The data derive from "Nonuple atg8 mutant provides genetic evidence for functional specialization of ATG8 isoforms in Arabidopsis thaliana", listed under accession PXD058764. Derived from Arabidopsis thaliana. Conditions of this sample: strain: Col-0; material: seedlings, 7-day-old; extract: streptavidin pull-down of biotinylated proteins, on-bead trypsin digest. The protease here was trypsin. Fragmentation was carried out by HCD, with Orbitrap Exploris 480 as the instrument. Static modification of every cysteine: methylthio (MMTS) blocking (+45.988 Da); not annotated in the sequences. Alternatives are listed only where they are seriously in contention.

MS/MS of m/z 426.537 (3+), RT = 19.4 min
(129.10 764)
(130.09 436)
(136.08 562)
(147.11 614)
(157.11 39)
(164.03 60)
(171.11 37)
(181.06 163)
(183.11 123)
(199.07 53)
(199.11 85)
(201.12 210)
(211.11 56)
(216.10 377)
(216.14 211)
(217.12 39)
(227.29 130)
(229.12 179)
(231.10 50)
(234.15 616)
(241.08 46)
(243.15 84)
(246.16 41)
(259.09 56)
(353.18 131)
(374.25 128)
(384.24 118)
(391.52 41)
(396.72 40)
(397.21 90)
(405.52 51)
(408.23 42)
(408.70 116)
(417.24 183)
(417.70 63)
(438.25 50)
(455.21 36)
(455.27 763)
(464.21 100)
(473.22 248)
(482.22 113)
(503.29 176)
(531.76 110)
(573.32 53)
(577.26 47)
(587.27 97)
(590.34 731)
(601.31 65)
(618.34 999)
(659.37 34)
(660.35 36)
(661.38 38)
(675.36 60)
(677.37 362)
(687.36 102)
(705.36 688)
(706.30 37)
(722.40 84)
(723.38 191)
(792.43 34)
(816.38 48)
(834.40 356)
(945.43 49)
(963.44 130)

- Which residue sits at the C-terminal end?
  K = lysine.

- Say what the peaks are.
  y_1-H2O	129.10
y_1	147.11
y_1-NH3	130.09
b_2	216.10
y_7	834.40
y_8-H2O(2+)	473.22
y_4	503.29
y_6(2+)	353.18
y_8	963.44
y_3	374.25
y_7-H2O(2+)	408.70
y_8(2+)	482.22
y_9(2+)	531.76
y_10-NH3(2+)	587.27
y_4-H2O(2+)	243.15
y_7(2+)	417.70
b_2-NH3	199.07
y_8-H2O	945.43
y_7-H2O	816.38

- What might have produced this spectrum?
  - SQVEESDEARK, probability 0.99

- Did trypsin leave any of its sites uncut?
  missed=1; after R10.